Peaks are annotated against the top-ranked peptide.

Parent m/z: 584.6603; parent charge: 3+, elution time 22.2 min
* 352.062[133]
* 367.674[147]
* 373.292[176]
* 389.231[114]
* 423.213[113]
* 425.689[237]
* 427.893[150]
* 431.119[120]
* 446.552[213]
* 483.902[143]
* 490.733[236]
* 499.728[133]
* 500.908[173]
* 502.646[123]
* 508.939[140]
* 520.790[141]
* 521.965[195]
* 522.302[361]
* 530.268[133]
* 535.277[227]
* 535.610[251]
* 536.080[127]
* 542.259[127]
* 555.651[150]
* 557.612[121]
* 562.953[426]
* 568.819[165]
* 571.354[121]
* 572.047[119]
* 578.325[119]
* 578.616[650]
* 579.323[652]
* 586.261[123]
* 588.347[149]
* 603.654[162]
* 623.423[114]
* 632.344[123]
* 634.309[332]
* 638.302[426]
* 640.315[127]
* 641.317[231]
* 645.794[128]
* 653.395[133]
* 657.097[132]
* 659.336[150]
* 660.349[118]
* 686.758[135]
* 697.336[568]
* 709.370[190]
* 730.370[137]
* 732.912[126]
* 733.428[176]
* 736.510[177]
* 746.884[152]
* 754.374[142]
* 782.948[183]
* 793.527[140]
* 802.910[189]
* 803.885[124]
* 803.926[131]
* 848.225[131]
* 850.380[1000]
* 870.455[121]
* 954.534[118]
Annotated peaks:
y5+ 623.423
y6+ 736.510
y7+ 793.527
y10++ 568.819
y13++ 732.912
y14+++ 521.965
y15+++ 555.651
b7+ 730.370
b14++ 746.884
y12-NH3++ 660.349
b10-H2O++ 499.728
y14+++ isotope 522.302
ID: STVKAENNDGIHIILK
P(correct): 0.90
Monoisotopic mass: 1750.9577 Da
Error: +0.8 ppm
Bond coverage: 9 of 15
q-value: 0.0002
Protein: Upstream-binding protein 1 (Ubp1, Q811S7)
Residues: 525-540
Species: Mus musculus
Precursor neutral mass: 1750.959 Da
Residues whose order the peaks leave open: K4-E6, N8-D9, H12-I14, L15-K16

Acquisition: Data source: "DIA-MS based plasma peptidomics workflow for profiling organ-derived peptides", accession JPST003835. Biological source: Mus musculus. Experimental condition: material: liver; extract: endogenous peptide extract. Protease treatment was omitted before the peptides were measured. Spectrometer: timsTOF HT.